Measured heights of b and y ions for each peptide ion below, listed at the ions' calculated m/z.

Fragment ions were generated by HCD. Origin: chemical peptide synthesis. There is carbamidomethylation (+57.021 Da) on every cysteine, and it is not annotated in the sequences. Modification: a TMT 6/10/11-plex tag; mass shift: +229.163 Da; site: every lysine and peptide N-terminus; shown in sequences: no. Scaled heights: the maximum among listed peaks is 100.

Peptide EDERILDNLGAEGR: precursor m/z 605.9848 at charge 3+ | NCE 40
[175.12] 35 <y1>
[232.14] 93 <y2>
[358.69] 1 <y7^2+>
[359.21] 19 <b1>
[361.18] 6 <y3>
[380.20] 36 <b4^2+>
[432.22] 8 <y4>
[436.74] 5 <b5^2+>
[474.24] 100 <b2>
[489.24] 45 <y5>
[493.28] 7 <b6^2+>
[550.79] 66 <b7^2+>
[602.33] 19 <y6>
[603.28] 18 <b3>
[607.34] 15 <y11^2+>
[607.81] 37 <b8^2+>
[664.36] 8 <b9^2+>
[671.86] 59 <y12^2+>
[692.87] 36 <b10^2+>
[716.37] 69 <y7>
[728.39] 14 <b11^2+>
[729.37] 8 <y13^2+>
[759.38] 1 <b4>
[792.91] 9 <b12^2+>
[821.42] 8 <b13^2+>
[831.40] 35 <y8>
[872.47] 1 <b5>
[944.48] 24 <y9>
[1057.56] 13 <y10>
[1100.58] 2 <b7>
[1214.62] 1 <b8>

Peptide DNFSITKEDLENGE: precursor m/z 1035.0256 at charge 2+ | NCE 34
[205.08] 1 <y2>
[345.20] 27 <b1>
[459.24] 11 <b2>
[606.31] 8 <b3>
[632.87] 7 <b7^2+>
[693.34] 12 <b4>
[697.39] 16 <b8^2+>
[754.90] 100 <b9^2+>
[806.42] 8 <b5>
[811.45] 19 <b10^2+>
[875.97] 32 <b11^2+>
[907.47] 5 <b6>
[932.99] 18 <b12^2+>
[961.50] 8 <b13^2+>
[1162.58] 4 <y8>
[1263.63] 7 <y9>
[1376.71] 2 <y10>
[1463.74] 4 <y11>
[1724.85] 3 <y13>

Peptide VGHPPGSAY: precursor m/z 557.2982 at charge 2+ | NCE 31
[182.08] 4 <y1>
[253.12] 3 <y2>
[310.69] 6 <b4^2+>
[329.24] 3 <b1>
[386.26] 10 <b2>
[387.73] 7 <b6^2+>
[431.24] 16 <b7^2+>
[466.76] 15 <b8^2+>
[494.22] 15 <y5>
[523.32] 100 <b3>
[591.28] 97 <y6>
[620.37] 3 <b4>

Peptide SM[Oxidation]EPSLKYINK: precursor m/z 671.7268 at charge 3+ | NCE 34
[317.20] 32 <b1>
[376.28] 38 <y1>
[464.24] 7 <b2>
[490.32] 47 <y2>
[562.37] 29 <y5^2+>
[593.28] 22 <b3>
[603.40] 30 <y3>
[618.91] 19 <y6^2+>
[624.36] 28 <b7^2+>
[662.42] 5 <y7^2+>
[705.89] 12 <b8^2+>
[710.95] 100 <y8^2+>
[762.43] 8 <b9^2+>
[766.47] 31 <y4>
[775.47] 11 <y9^2+>
[777.37] 2 <b5>
[819.45] 6 <b10^2+>
[848.99] 5 <y10^2+>
[890.45] 1 <b6>
[1123.72] 2 <y5>